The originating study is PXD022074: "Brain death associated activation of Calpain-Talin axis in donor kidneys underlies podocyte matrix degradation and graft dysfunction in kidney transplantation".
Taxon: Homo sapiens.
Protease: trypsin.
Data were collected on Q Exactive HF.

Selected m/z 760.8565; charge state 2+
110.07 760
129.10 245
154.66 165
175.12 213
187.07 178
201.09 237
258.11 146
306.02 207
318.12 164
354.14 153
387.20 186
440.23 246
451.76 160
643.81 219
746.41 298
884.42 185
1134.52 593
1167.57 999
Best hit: DTHPSVVETDGHAR
Chance of being right: 90%
PTMs: none | Formula: C62H97N21O24 | Calculated mass: 1519.7015 Da | Mass error: -2.0 ppm | Cleavages seen: 4 of 13 | Neutral mass: 1519.698 Da
Ion assignments:
110.07 760 immonium H
129.10 245 n/a
154.66 165 n/a
175.12 213 y1
187.07 178 n/a
201.09 237 n/a
258.11 146 n/a
306.02 207 n/a
318.12 164 n/a
354.14 153 b3
387.20 186 n/a
440.23 246 y4
451.76 160 n/a
643.81 219 y12-H2O++
746.41 298 n/a
884.42 185 y8
1134.52 593 n/a
1167.57 999 y11